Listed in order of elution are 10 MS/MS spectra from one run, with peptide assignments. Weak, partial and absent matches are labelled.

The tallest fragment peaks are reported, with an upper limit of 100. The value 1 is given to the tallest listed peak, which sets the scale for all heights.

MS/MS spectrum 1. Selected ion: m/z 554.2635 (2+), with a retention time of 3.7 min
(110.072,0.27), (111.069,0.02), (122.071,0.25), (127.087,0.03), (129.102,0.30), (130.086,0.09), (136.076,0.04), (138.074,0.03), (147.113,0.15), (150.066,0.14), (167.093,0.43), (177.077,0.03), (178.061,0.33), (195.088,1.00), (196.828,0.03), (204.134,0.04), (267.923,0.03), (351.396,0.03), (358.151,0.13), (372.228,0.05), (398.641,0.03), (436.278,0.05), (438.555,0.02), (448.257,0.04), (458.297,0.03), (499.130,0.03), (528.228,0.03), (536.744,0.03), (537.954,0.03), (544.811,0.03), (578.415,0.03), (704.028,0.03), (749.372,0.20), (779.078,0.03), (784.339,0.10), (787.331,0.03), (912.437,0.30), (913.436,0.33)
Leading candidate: GHYANRC[Carbamidomethyl]TK as its M+1 isotope (50%)
Matched peaks:
- 195.088: b2
- 167.093: a2
- 913.436: y7 13C
- 129.102: y1-H2O
- 912.437: y7
- 110.072: immonium H
- 749.372: y6
- 147.113: y1
- 358.151: b3
- 130.086: y1-NH3
- 136.076: immonium Y
- 177.077: b2-H2O

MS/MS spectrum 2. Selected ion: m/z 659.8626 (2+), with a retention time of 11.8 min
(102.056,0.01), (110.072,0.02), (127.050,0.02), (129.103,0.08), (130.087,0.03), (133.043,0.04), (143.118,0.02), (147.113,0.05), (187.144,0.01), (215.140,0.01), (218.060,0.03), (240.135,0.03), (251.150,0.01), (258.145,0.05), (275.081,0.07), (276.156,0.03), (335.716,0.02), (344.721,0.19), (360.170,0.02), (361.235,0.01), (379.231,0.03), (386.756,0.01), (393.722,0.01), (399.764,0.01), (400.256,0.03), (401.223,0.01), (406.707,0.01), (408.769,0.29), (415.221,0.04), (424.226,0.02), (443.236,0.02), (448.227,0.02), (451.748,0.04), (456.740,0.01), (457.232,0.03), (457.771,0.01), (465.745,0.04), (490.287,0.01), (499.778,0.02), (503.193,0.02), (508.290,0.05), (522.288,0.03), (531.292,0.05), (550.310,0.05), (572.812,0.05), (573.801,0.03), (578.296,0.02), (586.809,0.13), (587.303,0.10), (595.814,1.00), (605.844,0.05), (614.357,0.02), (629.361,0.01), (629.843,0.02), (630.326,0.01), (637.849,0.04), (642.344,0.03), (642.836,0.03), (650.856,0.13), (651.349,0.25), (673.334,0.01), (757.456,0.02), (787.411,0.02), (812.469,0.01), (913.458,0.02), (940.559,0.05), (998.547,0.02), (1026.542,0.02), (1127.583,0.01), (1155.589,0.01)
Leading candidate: C[Carbamidomethyl]GGIDK[Trimethyl]RTIEK (90%)
Matched peaks:
- 408.769: y6++
- 651.349: precursor-NH3++
- 586.809: b10++
- 650.856: precursor-H2O++
- 129.103: y1-H2O
- 275.081: b3
- 258.145: y2-H2O
- 147.113: y1
- 415.221: b7++
- 133.043: a1
- 465.745: b8++
- 130.087: y1-NH3
- 522.288: b9++
- 218.060: b2
- 457.232: b8-NH3++
- 276.156: y2
- 400.256: y6-NH3++
- 913.458: b8-NH3
- 503.193: b5
- 578.296: b10-NH3++
- 1026.542: b9-NH3
- 490.287: y4
- 399.764: y6-H2O++
- 673.334: b6
- 1155.589: b10-NH3
- 102.056: immonium E
- 456.740: b8-H2O++
- 406.707: b7-NH3++
- 629.361: y5-NH3
- 457.771: y7-NH3++

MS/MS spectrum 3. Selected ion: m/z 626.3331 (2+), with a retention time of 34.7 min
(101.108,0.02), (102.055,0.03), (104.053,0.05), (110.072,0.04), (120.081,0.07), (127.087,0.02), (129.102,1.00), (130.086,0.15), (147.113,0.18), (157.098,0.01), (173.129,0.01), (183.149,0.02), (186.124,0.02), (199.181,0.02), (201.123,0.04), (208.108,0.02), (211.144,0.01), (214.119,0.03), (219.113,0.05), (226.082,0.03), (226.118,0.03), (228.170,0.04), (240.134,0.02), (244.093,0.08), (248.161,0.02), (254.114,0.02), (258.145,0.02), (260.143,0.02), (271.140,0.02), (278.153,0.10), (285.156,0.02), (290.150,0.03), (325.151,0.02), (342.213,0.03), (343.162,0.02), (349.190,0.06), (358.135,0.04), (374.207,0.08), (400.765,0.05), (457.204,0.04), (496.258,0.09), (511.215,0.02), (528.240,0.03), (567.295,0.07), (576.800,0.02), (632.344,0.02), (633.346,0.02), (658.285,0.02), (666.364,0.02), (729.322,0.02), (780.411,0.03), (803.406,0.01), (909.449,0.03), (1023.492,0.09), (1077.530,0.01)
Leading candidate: VKNENVAFAMK as its M+1 isotope (99%)
Matched peaks:
- 129.102: y1-H2O
- 147.113: y1
- 130.086: y1-NH3
- 278.153: y2
- 1023.492: y9
- 496.258: y4
- 120.081: immonium F
- 567.295: y5
- 349.190: y3
- 104.053: immonium M
- 457.204: int(NENV)
- 358.135: int(NEN)
- 228.170: b2
- 290.150: int(AFA)
- 909.449: y8
- 780.411: y7
- 342.213: b3
- 102.055: immonium E
- 343.162: int(ENV)
- 666.364: y6
- 101.108: immonium K
- 285.156: int(NVA)
- 260.143: y2-H2O
- 325.151: int(ENV-H2O)
- 211.144: b2-NH3

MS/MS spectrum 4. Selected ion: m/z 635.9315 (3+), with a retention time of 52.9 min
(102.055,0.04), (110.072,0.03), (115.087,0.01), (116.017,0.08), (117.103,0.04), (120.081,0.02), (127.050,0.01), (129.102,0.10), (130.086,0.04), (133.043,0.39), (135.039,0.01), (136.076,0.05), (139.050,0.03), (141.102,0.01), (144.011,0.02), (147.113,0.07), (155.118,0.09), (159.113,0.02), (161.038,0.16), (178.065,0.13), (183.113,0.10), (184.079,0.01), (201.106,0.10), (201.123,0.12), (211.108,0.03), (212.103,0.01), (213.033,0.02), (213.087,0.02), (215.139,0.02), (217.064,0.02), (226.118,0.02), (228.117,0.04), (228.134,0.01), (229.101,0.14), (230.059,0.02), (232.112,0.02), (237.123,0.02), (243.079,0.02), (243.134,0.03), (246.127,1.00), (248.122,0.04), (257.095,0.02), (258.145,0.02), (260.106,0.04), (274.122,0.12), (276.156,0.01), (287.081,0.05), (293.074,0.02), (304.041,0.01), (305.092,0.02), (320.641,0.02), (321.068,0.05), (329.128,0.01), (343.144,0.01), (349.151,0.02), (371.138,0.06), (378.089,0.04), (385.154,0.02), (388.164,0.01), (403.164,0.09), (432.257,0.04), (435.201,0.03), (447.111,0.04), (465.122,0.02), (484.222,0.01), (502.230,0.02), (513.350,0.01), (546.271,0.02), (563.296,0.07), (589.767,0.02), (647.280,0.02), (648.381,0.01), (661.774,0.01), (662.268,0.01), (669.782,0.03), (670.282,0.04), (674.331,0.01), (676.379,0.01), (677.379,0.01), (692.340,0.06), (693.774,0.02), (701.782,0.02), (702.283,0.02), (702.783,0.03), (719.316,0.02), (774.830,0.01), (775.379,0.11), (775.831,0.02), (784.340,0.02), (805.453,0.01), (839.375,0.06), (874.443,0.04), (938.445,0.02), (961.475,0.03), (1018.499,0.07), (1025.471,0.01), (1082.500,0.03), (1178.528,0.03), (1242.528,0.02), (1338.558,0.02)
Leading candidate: C[Carbamidomethyl]IEVC[Carbamidomethyl]C[Carbamidomethyl]GSVM[Oxidation]EMREK as its M+2 isotope (90%)
Matched peaks:
- 246.127: a2
- 133.043: a1
- 274.122: b2
- 775.379: y6-CH4SO
- 129.102: y1-H2O
- 403.164: b3
- 563.296: y4
- 1018.499: y9-CH4SO
- 147.113: y1
- 692.340: y5
- 839.375: y6
- 287.081: int(C[Carbamidomethyl]GS-H2O)
- 321.068: int(C[Carbamidomethyl]C[Carbamidomethyl])
- 130.086: y1-NH3
- 432.257: y3
- 670.282: y11-CH4SO++ 13C
- 874.443: y7-CH4SO
- 378.089: int(C[Carbamidomethyl]C[Carbamidomethyl]G)
- 102.055: immonium E
- 260.106: int(VC[Carbamidomethyl])
- 1082.500: y9
- 243.134: int(IE)
- 702.783: y11++ 13C2
- 961.475: y8-CH4SO
- 1178.528: y10-CH4SO
- 669.782: y11-CH4SO++
- 702.283: y11++ 13C
- 215.139: int(IE-CO)
- 502.230: b4
- 293.074: int(C[Carbamidomethyl]C[Carbamidomethyl]-CO)
- 938.445: y7
- 305.092: int(C[Carbamidomethyl]GS)
- 465.122: int(C[Carbamidomethyl]C[Carbamidomethyl]GS)
- 258.145: y2-H2O
- 701.782: y11++
- 1338.558: y11-CH4SO
- 1242.528: y10
- 385.154: b3-H2O
- 546.271: y4-NH3
- 232.112: int(VC[Carbamidomethyl]-CO)
- 276.156: y2
- 1025.471: y8
- 484.222: b4-H2O
- 662.268: b5
- 674.331: y5-H2O

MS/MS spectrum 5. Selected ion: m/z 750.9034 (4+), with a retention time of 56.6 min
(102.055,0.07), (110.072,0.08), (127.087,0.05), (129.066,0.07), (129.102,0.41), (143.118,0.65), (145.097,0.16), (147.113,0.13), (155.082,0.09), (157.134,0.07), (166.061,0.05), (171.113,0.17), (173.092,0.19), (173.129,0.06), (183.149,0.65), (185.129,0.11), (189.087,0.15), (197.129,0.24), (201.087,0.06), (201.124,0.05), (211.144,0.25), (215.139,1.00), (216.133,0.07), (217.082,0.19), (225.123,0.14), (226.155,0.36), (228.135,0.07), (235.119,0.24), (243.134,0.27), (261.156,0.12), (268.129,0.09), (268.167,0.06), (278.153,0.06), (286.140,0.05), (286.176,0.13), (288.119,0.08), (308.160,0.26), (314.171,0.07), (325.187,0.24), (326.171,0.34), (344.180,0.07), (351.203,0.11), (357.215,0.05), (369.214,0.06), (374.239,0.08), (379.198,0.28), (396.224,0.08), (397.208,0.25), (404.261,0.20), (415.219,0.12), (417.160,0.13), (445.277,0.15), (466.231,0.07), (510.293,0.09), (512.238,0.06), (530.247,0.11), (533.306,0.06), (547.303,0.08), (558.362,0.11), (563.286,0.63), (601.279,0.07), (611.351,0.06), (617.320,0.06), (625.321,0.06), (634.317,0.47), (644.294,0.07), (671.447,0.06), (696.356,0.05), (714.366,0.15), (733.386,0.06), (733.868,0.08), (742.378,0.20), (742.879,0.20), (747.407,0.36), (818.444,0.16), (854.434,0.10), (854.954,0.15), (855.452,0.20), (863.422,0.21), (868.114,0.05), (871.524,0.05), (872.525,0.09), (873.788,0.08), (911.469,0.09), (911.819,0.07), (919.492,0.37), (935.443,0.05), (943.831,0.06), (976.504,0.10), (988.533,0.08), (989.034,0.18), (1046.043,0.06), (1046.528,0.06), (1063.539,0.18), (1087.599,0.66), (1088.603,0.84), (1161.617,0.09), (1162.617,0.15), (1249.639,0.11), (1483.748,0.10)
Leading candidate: AVPLNASKQDGPLPKPHSVSLNDTETRK as its M+1 isotope (95%)
Matched peaks:
- 143.118: a2
- 129.102: y1-H2O
- 919.492: b18++
- 326.171: y8+++
- 325.187: int(PLN)
- 863.422: y7
- 404.261: y3
- 742.879: y13++ 13C
- 742.378: y13++
- 855.452: y15++ 13C
- 989.034: y18++ 13C
- 1063.539: y9
- 171.113: b2
- 854.954: y15++
- 1162.617: y10
- 147.113: y1
- 1249.639: y11
- 1483.748: y13
- 976.504: y8
- 396.224: int(PLNA)
- 873.788: y24+++
- 733.868: y13-NH3++
- 988.533: y18++
- 110.072: immonium H
- 102.055: immonium E
- 533.306: y4
- 1046.043: y19++
- 943.831: y26+++
- 268.167: b3
- 617.320: y5-NH3
- 611.351: int(PLNASK)
- 625.321: y11++

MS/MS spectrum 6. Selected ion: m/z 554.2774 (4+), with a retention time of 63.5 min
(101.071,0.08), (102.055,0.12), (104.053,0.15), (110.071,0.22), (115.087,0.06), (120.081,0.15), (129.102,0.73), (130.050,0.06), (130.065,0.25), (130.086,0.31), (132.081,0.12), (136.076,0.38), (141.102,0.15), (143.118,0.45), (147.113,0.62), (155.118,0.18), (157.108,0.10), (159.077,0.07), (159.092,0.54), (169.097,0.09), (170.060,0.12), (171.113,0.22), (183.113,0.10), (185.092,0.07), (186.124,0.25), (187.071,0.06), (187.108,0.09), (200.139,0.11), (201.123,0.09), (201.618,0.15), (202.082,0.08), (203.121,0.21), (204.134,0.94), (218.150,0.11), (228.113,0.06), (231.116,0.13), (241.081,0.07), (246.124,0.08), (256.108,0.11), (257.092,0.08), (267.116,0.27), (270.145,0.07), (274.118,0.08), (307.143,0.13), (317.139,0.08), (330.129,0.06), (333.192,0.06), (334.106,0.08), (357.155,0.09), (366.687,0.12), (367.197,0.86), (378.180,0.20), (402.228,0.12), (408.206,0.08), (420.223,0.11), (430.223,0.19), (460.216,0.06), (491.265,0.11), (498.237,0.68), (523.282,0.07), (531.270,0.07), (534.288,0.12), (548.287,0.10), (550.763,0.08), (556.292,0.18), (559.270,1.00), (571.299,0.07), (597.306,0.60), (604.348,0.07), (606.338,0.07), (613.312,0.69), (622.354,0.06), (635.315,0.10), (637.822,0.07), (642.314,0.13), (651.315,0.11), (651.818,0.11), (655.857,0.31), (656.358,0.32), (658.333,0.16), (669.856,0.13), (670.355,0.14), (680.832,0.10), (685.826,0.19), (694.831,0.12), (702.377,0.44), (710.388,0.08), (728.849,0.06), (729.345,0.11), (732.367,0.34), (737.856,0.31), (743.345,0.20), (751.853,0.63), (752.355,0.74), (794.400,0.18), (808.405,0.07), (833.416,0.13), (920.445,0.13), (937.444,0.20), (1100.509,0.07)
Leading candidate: RC[Carbamidomethyl]IEVTSRDPSSNIVMYGK as its M+2 isotope (99%)
Matched peaks:
- 559.270: b4
- 204.134: y2
- 367.197: y3
- 752.355: b13++ 13C
- 129.102: y1-H2O
- 498.237: y4
- 751.853: b13++
- 147.113: y1
- 597.306: y5
- 136.076: immonium Y
- 130.086: y1-NH3
- 186.124: y2-H2O
- 743.345: b13-NH3++
- 430.223: b3
- 685.826: b12-H2O++
- 658.333: b5
- 104.053: immonium M
- 642.314: b11-H2O++
- 102.055: immonium E
- 694.831: b12++
- 402.228: a3
- 651.315: b11++
- 651.818: b11++ 13C
- 187.108: y2-NH3
- 710.388: y6
- 317.139: b2
- 550.763: b9-NH3++
- 531.270: a4
- 1100.509: b9-NH3
- 460.216: int(TSRD)

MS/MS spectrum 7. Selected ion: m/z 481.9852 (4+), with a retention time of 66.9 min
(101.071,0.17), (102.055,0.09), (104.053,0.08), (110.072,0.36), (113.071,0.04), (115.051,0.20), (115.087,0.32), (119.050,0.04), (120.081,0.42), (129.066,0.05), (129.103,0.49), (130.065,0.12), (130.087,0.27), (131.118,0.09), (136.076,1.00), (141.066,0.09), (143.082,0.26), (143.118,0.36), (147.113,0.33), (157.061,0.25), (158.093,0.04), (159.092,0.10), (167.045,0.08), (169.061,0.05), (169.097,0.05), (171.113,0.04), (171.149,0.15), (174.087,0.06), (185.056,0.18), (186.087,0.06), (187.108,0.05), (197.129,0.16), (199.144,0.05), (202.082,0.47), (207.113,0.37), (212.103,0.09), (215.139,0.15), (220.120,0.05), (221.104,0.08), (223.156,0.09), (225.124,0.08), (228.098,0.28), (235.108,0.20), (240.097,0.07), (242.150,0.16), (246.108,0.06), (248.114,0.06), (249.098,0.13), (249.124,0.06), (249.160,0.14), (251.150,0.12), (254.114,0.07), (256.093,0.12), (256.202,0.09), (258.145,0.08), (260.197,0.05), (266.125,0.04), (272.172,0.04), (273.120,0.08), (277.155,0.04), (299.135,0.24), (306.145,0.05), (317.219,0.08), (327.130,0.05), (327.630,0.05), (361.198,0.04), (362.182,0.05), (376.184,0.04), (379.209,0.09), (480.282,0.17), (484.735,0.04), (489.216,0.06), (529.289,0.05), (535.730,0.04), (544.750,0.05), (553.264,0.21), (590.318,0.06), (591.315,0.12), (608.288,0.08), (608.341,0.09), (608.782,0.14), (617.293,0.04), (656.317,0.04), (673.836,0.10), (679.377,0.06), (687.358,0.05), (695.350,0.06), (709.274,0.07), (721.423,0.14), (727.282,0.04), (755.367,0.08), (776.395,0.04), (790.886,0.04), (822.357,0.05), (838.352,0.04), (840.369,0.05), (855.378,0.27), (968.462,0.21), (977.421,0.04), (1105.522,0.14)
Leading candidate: SNAAAYLQHLC[Carbamidomethyl]YRNDK as its M+1 isotope (99%)
Matched peaks:
- 136.076: immonium Y
- 129.103: y1-H2O
- 202.082: b2
- 110.072: immonium H
- 147.113: y1
- 130.087: y1-NH3
- 855.378: y6
- 553.264: y8++
- 968.462: y7
- 185.056: b2-NH3
- 101.071: immonium Q
- 608.782: y9-NH3++
- 1105.522: y8
- 256.093: b3-NH3
- 673.836: y10++
- 379.209: int(LQH)
- 755.367: y11++
- 273.120: b3
- 608.288: y9-H2O++
- 174.087: a2
- 695.350: y5
- 327.130: b4-NH3
- 306.145: int(AAY)
- 544.750: y8-NH3++
- 484.735: y7++
- 790.886: y12++
- 838.352: y6-NH3
- 617.293: y9++
- 376.184: y3

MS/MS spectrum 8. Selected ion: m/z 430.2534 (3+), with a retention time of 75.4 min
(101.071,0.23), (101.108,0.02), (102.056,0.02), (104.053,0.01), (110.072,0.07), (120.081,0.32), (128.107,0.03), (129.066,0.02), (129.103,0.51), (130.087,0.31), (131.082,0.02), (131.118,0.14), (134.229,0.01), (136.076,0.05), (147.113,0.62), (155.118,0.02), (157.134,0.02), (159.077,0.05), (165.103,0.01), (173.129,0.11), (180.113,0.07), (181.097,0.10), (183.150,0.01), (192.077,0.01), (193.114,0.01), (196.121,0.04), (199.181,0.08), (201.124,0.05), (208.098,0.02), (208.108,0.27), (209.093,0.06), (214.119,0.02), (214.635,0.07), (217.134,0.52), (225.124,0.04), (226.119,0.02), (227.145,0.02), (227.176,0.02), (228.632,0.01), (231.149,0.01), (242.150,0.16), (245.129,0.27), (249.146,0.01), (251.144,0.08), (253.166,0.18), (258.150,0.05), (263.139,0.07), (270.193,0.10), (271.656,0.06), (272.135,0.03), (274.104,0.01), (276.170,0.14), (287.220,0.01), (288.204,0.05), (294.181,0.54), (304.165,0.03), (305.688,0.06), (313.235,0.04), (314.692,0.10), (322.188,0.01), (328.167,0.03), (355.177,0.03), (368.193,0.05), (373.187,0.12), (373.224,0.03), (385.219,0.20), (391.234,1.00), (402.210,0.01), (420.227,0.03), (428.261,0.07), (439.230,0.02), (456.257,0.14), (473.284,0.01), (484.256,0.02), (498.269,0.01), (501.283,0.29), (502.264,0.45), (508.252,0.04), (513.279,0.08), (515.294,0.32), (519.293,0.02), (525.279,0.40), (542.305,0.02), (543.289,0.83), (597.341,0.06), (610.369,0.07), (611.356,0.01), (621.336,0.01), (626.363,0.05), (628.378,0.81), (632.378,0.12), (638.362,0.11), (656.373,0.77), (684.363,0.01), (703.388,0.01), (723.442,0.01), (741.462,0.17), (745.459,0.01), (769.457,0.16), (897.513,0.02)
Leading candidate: IRDASLLQPFK as its M+1 isotope (99%)
Matched peaks:
- 391.234: y3
- 543.289: b5
- 628.378: a6
- 656.373: b6
- 147.113: y1
- 294.181: y2
- 217.134: int(PF-CO)
- 129.103: y1-H2O
- 502.264: y4-NH3
- 525.279: b5-H2O
- 120.081: immonium F
- 515.294: a5
- 130.087: y1-NH3
- 501.283: y4-H2O
- 245.129: int(PF)
- 101.071: immonium Q
- 385.219: b3
- 253.166: b2-NH3
- 741.462: a7
- 242.150: int(LQ)
- 769.457: b7
- 456.257: b4
- 276.170: y2-H2O
- 632.378: y5
- 373.187: int(QPF)
- 173.129: int(SL-CO)
- 638.362: b6-H2O
- 270.193: b2
- 199.181: int(LL-CO)
- 428.261: a4
- 368.193: b3-NH3
- 159.077: int(AS)
- 201.124: int(SL)
- 196.121: y3++
- 373.224: y3-H2O
- 272.135: int(RD)
- 439.230: b4-NH3
- 519.293: y4
- 101.108: immonium K
- 131.082: int(AS-CO)
- 897.513: b8
- 227.176: int(LL)
- 226.119: int(QP)
- 274.104: int(DAS)
- 228.632: b4++
- 193.114: b3++
- 745.459: y6

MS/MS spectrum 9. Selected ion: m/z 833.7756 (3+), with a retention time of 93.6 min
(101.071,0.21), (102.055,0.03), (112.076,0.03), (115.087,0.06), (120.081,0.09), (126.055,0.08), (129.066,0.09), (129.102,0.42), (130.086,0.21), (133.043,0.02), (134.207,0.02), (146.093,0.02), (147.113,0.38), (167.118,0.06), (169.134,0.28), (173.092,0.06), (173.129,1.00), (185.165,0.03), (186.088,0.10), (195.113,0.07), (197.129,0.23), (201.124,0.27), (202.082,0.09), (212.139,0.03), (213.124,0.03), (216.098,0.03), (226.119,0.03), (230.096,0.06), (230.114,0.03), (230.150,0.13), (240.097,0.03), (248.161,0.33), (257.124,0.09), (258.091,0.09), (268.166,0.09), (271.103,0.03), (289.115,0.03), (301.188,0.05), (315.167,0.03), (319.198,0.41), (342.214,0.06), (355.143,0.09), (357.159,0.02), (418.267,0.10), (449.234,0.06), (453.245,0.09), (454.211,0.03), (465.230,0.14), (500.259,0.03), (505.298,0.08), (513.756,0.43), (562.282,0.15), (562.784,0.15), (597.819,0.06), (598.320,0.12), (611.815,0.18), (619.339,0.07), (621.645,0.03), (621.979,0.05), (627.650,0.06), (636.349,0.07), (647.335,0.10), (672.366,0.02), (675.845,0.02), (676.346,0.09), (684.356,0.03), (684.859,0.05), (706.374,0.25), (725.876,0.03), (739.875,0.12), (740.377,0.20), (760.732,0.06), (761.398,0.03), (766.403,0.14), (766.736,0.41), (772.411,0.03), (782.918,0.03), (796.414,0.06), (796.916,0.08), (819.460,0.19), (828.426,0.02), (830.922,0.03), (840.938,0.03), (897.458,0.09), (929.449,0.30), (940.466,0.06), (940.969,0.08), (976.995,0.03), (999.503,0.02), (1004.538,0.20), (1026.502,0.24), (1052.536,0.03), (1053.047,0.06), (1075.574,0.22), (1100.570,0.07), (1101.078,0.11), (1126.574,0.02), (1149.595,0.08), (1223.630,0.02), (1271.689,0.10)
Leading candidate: TVPPC[Carbamidomethyl]VSRSLEPVAGQLSNSVATK as its M+2 isotope (99%)
Matched peaks:
- 173.129: a2
- 129.102: y1-H2O
- 319.198: y3
- 766.736: y22+++ 13C
- 147.113: y1
- 248.161: y2
- 201.124: b2
- 706.374: y7
- 1075.574: y11
- 101.071: immonium Q
- 130.086: y1-NH3
- 1004.538: y10
- 819.460: y8
- 766.403: y22+++
- 230.150: y2-H2O
- 1101.078: y21++ 13C
- 418.267: y4
- 1271.689: y13
- 897.458: b8
- 268.166: int(PVA)
- 257.124: int(AGQ)
- 453.245: int(PVAGQ)
- 355.143: int(PPC[Carbamidomethyl])
- 505.298: y5
- 1100.570: y21++
- 619.339: y6
- 636.349: y13++
- 449.234: b8++
- 301.188: y3-H2O
- 271.103: int(SNS-H2O)
- 102.055: immonium E
- 289.115: int(SNS)
- 315.167: int(LSN)
- 454.211: int(VPPC[Carbamidomethyl])
- 830.922: b16-H2O++
- 133.043: immonium C(cam)
- 357.159: int(PC[Carbamidomethyl]V)

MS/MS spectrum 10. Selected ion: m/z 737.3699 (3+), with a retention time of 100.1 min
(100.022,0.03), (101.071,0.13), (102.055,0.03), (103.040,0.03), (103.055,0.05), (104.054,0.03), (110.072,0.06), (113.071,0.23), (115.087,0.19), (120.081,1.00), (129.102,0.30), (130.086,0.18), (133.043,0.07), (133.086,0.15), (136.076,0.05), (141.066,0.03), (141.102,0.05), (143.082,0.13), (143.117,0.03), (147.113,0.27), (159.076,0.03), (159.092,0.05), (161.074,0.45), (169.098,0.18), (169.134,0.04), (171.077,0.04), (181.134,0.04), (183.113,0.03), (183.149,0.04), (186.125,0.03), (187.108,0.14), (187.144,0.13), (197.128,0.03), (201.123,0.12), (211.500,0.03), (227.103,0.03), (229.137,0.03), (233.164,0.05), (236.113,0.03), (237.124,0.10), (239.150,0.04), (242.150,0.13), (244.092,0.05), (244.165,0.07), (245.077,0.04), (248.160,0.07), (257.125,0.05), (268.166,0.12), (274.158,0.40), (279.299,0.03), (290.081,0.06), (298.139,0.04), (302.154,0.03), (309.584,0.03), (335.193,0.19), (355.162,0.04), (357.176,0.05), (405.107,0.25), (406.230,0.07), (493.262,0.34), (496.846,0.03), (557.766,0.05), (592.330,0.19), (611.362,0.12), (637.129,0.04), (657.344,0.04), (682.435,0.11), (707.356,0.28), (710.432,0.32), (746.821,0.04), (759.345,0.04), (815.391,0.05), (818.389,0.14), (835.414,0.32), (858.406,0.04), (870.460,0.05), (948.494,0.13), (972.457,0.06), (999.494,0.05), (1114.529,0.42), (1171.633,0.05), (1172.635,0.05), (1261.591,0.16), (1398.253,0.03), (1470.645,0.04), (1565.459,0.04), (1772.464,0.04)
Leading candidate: AANVRVVC[Carbamidomethyl]EDFLQDVSASTK as its M+1 isotope (99%)
Matched peaks:
- 120.081: immonium F
- 1114.529: b10
- 493.262: y5
- 710.432: b7
- 835.414: y8
- 129.102: y1-H2O
- 707.356: y7
- 147.113: y1
- 405.107: int(C[Carbamidomethyl]ED)
- 115.087: a2
- 335.193: y3
- 592.330: y6
- 130.086: y1-NH3
- 169.098: int(VS-H2O)
- 1261.591: b11
- 818.389: y8-NH3
- 187.108: int(VS)
- 101.071: immonium Q
- 948.494: y9
- 242.150: int(LQ)
- 143.082: b2
- 611.362: b6
- 682.435: a7
- 133.043: immonium C(cam)
- 406.230: y4
- 248.160: y2
- 290.081: int(C[Carbamidomethyl]E)
- 257.125: b3
- 557.766: b10++
- 244.092: int(QD)
- 870.460: b8
- 357.176: int(LQD)
- 159.092: y3-H2O++
- 245.077: int(ED)
- 159.076: int(SA)
- 102.055: immonium E
- 141.066: int(SA-H2O)

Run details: The sample was prepared from Mus musculus. The sample: fraction: SAX fraction pH 11. Protease used: trypsin. Acquired with HCD fragmentation.